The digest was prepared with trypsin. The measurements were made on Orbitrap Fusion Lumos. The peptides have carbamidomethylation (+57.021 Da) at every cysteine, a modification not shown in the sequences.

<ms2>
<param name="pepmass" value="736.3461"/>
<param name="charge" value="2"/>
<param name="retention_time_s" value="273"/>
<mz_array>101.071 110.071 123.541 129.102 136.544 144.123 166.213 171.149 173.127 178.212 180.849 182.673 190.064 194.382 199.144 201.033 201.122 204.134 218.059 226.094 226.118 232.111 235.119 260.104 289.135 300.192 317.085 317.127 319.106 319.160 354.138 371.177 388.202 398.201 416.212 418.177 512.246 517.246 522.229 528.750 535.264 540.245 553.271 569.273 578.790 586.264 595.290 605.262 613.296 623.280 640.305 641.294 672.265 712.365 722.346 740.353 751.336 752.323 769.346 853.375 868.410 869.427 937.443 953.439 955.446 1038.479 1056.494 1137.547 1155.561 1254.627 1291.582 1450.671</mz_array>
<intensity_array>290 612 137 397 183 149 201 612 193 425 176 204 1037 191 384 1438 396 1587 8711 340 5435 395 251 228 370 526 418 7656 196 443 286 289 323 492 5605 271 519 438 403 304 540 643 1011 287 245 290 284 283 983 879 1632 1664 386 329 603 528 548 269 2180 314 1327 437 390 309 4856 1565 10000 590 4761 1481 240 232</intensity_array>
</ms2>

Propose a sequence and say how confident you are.
GCVVTSVESHPDGK
Reliability: 99%

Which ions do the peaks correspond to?
110.071 → imm H
129.102 → y(1)-H2O
171.149 → internal-VV-CO
173.127 → internal-VT-CO
190.064 → a(2)
199.144 → internal-VV
201.122 → internal-VT
204.134 → y(2)
218.059 → b(2)
232.111 → internal-CV-CO
235.119 → internal-HP
260.104 → internal-CV
289.135 → a(3)
300.192 → internal-VVT
317.127 → b(3)
319.160 → y(3)
354.138 → internal-ESH
398.201 → y(4)-H2O
416.212 → y(4)
517.246 → b(5)
535.264 → y(5)-H2O
553.271 → y(5)
569.273 → y(11)-H2O(2+)
586.264 → b(6)-H2O
623.280 → y(6)-NH3
640.305 → y(6)
751.336 → y(7)-H2O
752.323 → y(7)-NH3
769.346 → y(7)
868.410 → y(8)
937.443 → y(9)-H2O
955.446 → y(9)
1137.547 → y(11)-H2O
1155.561 → y(11)
1254.627 → y(12)

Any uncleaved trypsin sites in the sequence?
Zero.

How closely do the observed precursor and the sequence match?
The calculated value is m/z 736.3459, and the resulting error is +0.2 ppm.

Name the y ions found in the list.
y2, y3, y4, y5, y6, y7, y8, y9, y11 and y12.